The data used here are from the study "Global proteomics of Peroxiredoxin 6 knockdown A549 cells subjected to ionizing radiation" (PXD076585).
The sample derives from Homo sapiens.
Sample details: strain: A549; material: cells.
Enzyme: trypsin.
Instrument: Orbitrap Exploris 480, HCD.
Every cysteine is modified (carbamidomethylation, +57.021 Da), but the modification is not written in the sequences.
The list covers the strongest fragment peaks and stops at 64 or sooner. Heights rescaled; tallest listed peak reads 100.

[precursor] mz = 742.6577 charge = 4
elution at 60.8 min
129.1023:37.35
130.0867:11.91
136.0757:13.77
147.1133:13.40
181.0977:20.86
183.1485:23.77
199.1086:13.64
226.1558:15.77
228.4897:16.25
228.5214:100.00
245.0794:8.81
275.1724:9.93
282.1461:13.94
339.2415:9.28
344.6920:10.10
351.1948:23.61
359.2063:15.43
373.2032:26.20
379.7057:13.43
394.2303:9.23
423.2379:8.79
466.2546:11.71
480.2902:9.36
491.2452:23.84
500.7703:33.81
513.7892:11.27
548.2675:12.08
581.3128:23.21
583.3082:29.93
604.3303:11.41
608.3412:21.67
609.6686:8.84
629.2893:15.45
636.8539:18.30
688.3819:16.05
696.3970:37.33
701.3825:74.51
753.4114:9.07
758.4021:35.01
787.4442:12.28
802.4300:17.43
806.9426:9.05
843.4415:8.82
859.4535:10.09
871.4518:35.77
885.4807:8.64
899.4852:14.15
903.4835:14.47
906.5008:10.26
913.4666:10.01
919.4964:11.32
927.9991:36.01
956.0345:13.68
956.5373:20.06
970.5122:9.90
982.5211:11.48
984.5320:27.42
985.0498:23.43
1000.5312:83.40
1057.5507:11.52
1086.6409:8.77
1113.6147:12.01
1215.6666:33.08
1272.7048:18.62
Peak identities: nothing assigned
ID: unidentified